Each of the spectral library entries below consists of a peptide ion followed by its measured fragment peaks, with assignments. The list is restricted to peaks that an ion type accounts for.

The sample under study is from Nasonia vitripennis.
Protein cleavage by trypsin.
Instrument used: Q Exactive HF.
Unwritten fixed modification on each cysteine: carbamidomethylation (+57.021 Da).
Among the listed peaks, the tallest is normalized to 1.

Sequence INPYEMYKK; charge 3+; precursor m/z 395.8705
84.0447 0.04 "immonium E-H2O"
84.0812 0.16 "immonium K-NH3"
86.0969 1.00 "immonium L/I"
87.0559 0.04 "immonium N"
102.0553 0.02 "immonium E"
104.0531 0.04 "immonium M"
129.1021 0.39 "y1-H2O"
130.0863 0.11 "y1-NH3"
136.0755 0.16 "immonium Y"
147.1125 0.20 "y1"
200.1392 0.08 "a2"
211.1070 0.11 "b2-NH3"
228.1339 0.14 "b2"
233.1281 0.23 "PY-CO internal"
261.1233 0.09 "PY internal"
275.2075 0.06 "y2"
292.1651 0.07 "YK internal"
293.1126 0.04 "YE internal"
390.1647 0.11 "PYE internal"
424.1532 0.04 "YEM internal"
438.2728 0.06 "y3"
479.7377 0.32 "y7^2+"
521.2065 0.04 "PYEM internal"
569.3095 0.08 "y4"
680.3422 0.03 "y5-H2O"
684.2638 0.02 "PYEMY internal"
698.3536 0.15 "y5"
861.4170 0.21 "y6"
Probability correct: 99%